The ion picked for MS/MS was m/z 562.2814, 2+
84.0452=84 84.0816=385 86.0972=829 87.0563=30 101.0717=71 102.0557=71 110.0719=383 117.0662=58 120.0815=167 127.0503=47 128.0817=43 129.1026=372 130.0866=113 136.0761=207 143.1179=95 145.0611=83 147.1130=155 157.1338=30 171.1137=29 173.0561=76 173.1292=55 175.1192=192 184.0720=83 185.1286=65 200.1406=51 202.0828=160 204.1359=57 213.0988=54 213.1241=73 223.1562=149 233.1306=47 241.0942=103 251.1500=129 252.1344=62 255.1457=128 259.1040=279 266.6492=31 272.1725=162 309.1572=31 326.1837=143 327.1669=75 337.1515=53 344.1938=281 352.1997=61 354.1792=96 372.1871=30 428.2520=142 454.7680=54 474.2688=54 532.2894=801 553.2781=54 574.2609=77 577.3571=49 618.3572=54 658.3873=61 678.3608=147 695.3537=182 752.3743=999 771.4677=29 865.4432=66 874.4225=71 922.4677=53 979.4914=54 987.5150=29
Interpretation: GSGGIGYPYPR
Match confidence: confident
Mods: none
Elemental formula: C51H74N14O15
Intensity explained: 56%
Bond coverage: 8 of 10
From protein: Heterogeneous nuclear ribonucleoprotein U (HNRNPU, Q00839)
Matched peaks: 86.0972 immonium L/I, 117.0662 a2, 127.0503 b2-H2O, 136.0761 immonium Y, 143.1179 int(GI-CO), 145.0611 b2, 171.1137 int(GI), 175.1192 y1, 184.0720 b3-H2O, 202.0828 b3, 241.0942 b4-H2O, 255.1457 y2-NH3, 259.1040 b4, 272.1725 y2, 344.1938 a5, 354.1792 b5-H2O, 372.1871 b5, 532.2894 y4, 553.2781 parent-H2O 2+, 574.2609 b7-H2O, 695.3537 y5, 752.3743 y6

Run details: The sample derives from Homo sapiens. The sample: treatment: SP1 motif DNA; method: label-free; digestion: trypsin and LysC. Frag. method: HCD.